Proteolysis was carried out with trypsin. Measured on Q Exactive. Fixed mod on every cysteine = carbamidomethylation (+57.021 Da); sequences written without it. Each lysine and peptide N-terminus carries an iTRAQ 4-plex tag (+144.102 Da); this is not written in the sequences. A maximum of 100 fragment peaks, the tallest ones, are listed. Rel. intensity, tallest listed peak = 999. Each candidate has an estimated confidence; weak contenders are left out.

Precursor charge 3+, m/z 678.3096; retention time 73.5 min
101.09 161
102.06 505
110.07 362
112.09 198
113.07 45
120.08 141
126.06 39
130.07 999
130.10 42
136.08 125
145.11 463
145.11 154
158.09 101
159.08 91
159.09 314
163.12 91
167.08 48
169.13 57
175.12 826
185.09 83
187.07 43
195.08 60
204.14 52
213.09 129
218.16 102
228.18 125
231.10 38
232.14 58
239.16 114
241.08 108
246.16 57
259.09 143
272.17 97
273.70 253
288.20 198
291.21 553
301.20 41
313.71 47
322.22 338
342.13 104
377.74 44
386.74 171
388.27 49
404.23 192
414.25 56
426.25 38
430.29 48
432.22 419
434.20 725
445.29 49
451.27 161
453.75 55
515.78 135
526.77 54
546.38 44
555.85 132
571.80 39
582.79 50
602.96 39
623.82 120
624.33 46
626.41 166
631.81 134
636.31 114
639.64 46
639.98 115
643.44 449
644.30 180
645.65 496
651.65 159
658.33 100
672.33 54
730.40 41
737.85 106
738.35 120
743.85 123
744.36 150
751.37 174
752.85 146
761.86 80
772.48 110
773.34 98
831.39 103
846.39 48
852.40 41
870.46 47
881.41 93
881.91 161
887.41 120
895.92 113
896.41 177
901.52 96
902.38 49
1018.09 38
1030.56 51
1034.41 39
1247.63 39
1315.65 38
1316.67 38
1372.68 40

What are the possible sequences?
SSDWS[Phospho]SEEEEPVRK (confidence 90%); else SSDWSS[Phospho]EEEEPVRK (confidence 5%)
Localization is not certain.

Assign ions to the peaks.
291.21  y1
546.38  y3
273.70  y3(2+)
643.44  y4
322.22  y4(2+)
772.48  y5
386.74  y5(2+)
901.52  y6
451.27  y6(2+)
1030.56  y7
515.78  y7(2+)
623.82  y9(2+)
232.14  b1
434.20  b3
430.29  y2-NH3
626.41  y4-NH3
313.71  y4-NH3(2+)
377.74  y5-H2O(2+)
1315.65  y10-H3PO4
658.33  y10-H3PO4(2+)
751.37  y11-H3PO4(2+)
852.40  y13-H3PO4(2+)
1034.41  b8-H3PO4
204.14  a1
645.65  prec-H3PO4(3+)
102.06  immonium E
112.09  immonium R-NH3
159.09  immonium W
145.11  intact tag

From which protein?
Atlastin-1 (Atl1, Q8BH66), residues 18 to 31.

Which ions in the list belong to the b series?
b1 and b3.

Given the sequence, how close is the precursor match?
m/z (calc) = 678.3083; error = +1.9 ppm.

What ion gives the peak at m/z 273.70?
m/z 273.70 is identified as y3(2+), representing the last 3 residues (VRK), charge 2+.